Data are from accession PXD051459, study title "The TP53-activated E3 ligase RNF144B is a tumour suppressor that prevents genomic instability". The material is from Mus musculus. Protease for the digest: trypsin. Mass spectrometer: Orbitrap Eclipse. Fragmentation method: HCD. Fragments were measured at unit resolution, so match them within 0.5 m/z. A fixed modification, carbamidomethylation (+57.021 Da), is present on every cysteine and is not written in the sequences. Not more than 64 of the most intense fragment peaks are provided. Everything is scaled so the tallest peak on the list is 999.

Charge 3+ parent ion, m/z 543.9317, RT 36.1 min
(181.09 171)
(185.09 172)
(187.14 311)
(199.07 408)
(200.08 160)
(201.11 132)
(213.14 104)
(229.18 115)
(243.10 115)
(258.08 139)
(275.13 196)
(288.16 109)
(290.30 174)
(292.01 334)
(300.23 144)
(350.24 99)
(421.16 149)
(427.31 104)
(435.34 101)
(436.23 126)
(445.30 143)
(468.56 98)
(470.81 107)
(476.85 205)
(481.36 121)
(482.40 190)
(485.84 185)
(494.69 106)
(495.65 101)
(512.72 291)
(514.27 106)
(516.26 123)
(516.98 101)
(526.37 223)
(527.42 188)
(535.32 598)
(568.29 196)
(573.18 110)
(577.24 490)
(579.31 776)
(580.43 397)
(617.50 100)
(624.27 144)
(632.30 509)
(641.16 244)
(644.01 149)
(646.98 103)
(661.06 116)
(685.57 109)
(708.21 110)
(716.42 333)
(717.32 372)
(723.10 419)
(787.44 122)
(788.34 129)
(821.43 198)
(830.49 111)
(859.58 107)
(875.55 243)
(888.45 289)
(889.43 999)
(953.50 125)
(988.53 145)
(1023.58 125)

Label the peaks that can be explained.
mz,ion
288.16,y2 +LR
482.40,y4 +GH
579.31,y5 +P
290.30,y5(2+)
821.43,y7 +NQ
476.85,y8(2+) +M
1023.58,y9 +A
577.24,y10(2+) +E
641.16,y11(2+) +Q
187.14,b2 +SV
350.24,b3 +Y
526.37,b9(2+)
580.43,y5 isotope

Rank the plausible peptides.
SVYQEAMNQPGHLR (confidence 99%)

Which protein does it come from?
Dihydrofolate reductase (Dhfr, P00375), residues 120 to 133.